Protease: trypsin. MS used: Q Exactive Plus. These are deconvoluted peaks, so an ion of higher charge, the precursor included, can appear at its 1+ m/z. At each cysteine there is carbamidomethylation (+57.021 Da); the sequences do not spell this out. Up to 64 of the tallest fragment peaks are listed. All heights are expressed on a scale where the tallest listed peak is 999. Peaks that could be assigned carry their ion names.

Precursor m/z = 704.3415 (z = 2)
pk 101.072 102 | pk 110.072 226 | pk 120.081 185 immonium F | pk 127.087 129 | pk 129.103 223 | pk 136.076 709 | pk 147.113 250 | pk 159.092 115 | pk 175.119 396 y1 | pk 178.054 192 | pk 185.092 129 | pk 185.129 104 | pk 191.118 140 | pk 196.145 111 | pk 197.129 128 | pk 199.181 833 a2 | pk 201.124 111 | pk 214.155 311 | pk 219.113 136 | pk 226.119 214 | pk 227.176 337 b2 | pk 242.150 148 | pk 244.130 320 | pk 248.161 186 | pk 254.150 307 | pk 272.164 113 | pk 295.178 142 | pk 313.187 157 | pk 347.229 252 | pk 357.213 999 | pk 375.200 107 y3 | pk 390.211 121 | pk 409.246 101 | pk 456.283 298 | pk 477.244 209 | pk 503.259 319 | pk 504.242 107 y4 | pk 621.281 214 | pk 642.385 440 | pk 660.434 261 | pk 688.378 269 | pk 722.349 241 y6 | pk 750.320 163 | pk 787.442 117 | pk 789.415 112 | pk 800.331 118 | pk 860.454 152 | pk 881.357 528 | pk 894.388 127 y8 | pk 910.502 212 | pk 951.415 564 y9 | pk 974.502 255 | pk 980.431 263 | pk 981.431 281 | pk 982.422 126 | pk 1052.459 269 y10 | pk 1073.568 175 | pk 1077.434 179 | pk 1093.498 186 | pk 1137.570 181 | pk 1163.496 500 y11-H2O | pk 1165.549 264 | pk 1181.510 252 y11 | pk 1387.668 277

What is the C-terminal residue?
That is arginine (R).

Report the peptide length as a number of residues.
The peptide is 13 residues long.

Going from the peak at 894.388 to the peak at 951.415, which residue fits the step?
Observed 57.027, residue mass 57.021, matched to glycine (G).

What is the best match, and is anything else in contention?
LIT(+27.99)TGGDAFEAER
Confidence: strong

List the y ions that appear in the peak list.
y1, y3, y4, y6, y8, y9, y10 and y11.